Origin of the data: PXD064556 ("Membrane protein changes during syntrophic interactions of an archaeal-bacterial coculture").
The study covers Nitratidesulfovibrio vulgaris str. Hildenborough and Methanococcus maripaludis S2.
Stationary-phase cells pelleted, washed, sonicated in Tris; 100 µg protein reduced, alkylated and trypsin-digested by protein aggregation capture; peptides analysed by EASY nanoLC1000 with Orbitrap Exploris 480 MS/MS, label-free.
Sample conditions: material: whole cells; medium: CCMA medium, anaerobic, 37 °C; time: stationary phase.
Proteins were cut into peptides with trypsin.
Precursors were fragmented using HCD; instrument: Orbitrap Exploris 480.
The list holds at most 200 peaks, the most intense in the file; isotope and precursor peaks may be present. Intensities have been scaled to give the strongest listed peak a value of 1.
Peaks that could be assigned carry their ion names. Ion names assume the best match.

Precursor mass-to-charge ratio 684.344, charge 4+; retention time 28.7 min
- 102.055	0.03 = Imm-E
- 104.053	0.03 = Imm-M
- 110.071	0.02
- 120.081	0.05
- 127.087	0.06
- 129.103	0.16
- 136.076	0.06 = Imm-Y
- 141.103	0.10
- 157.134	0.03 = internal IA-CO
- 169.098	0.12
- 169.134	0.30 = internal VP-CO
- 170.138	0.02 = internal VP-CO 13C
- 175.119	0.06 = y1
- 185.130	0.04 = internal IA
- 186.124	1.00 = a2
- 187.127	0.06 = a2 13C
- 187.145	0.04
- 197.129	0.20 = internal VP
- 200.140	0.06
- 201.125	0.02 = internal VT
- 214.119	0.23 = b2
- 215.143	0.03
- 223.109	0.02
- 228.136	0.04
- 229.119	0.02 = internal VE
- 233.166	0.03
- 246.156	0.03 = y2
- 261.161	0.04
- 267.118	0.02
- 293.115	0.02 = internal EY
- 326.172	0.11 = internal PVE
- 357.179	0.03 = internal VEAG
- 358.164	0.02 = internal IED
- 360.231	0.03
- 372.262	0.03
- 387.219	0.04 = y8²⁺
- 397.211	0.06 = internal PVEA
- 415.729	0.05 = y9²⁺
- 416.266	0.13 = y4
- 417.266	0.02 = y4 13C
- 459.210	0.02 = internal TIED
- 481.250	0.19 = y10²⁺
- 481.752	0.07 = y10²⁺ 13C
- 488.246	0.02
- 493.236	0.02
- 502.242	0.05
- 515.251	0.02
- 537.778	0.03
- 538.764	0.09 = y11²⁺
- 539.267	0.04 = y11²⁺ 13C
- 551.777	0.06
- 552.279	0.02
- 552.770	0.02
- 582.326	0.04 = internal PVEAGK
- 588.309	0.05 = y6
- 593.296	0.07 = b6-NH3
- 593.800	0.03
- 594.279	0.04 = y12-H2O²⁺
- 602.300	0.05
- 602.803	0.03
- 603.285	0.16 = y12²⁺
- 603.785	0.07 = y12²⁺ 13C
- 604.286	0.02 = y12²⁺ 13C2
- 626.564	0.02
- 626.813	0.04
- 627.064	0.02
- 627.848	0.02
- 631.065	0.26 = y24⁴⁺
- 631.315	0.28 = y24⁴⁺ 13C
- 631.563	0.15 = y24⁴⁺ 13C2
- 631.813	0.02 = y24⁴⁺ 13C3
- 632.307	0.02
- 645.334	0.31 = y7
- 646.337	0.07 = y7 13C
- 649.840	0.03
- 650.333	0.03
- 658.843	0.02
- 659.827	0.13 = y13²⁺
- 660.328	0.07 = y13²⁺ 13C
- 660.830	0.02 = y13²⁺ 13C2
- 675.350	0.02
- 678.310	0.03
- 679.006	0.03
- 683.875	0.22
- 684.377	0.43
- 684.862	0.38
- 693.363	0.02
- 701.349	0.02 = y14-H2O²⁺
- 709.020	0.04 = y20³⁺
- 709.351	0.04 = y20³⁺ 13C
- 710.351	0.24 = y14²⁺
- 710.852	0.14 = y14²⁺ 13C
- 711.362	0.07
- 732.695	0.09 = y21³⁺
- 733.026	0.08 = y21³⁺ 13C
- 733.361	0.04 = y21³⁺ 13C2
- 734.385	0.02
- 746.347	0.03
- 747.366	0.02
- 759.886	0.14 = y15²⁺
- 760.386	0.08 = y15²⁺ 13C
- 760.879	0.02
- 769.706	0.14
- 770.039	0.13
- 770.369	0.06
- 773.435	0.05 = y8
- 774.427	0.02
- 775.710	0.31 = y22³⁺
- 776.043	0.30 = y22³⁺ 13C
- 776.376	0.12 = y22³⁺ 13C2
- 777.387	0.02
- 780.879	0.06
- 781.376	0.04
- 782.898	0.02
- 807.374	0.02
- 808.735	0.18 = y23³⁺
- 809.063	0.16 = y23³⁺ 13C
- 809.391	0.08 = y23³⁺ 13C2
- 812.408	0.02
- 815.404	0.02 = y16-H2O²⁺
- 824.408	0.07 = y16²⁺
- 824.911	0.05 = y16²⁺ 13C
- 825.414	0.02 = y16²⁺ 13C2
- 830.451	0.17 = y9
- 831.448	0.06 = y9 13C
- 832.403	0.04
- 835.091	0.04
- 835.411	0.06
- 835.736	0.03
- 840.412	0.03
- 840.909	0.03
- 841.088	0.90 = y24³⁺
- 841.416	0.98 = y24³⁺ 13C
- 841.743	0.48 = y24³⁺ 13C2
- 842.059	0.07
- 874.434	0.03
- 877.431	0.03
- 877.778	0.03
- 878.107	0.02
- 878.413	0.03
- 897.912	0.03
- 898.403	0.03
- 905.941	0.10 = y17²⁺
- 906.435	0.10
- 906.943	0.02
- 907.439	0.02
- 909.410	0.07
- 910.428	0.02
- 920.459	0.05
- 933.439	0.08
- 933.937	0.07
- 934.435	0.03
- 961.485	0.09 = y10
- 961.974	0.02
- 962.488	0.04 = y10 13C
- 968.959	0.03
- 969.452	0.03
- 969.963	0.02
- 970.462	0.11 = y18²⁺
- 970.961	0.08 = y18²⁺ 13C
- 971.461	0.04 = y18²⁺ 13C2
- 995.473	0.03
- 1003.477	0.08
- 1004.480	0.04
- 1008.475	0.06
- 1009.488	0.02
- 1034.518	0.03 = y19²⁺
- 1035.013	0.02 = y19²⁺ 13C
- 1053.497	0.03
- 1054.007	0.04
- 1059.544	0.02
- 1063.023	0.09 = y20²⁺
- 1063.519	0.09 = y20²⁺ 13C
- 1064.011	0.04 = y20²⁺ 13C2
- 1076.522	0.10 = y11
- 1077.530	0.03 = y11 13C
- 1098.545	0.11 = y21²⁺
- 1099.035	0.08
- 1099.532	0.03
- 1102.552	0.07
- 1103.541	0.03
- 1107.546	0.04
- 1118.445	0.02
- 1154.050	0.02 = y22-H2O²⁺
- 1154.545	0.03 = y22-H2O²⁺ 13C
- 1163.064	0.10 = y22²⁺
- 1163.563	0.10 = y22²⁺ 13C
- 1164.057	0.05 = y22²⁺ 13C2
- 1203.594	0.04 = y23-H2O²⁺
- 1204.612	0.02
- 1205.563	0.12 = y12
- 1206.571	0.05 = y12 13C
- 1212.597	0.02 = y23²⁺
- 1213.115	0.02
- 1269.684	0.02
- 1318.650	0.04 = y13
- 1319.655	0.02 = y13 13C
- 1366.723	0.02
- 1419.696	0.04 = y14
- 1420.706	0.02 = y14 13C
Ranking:
  NVPVEAGKEYEVTIEDMGKGGDGIAR | high
Share of listed intensity explained: 70%
Backbone bonds with an ion: 22 of 25
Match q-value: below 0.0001
Measured neutral mass: 2733.347 Da